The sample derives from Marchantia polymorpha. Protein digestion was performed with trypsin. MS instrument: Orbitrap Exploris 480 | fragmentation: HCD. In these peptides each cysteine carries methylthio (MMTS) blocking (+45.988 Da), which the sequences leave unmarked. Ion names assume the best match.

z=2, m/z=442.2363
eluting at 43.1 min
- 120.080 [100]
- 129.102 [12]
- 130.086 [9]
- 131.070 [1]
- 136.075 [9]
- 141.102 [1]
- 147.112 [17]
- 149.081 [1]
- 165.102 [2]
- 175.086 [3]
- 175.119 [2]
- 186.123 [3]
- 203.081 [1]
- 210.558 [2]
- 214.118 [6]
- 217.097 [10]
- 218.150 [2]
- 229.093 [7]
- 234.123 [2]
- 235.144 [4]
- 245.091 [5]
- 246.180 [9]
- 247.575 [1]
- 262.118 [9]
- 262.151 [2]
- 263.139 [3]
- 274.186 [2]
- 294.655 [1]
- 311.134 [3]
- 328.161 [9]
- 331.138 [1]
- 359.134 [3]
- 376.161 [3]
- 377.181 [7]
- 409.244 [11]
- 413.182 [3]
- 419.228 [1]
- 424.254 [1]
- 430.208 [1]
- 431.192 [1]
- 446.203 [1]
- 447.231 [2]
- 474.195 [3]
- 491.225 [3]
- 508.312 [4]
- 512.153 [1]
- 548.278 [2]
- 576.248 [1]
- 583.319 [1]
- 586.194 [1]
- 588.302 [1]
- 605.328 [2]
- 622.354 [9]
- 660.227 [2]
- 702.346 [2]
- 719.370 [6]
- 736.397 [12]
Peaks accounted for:
  147.11 y1
  246.18 y2
  409.24 y3
  508.31 y4
  622.35 y5
  736.40 y6
  262.12 b2
  376.16 b3
  129.10 y1-H2O
  130.09 y1-NH3
  605.33 y5-NH3
  719.37 y6-NH3
  245.09 b2-NH3
  359.13 b3-NH3
  234.12 a2
  186.12 NV-CO internal
  214.12 NV internal
  229.09 NN internal
  235.14 VY-CO internal
  263.14 VY internal
  328.16 NNV internal
  377.18 NVY internal
  491.23 NNVY internal
  120.08 imm. F
  136.08 imm. Y
Peptide call: FNNVYVK
Certainty: 0.99
Could also be: none close
Molecular formula: C42H62N10O11 | Calculated monoisotopic mass: 882.4600 Da | Matched intensity: 81% | Cleavages seen: 6 of 6 | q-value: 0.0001 | Neutral mass: 882.458 Da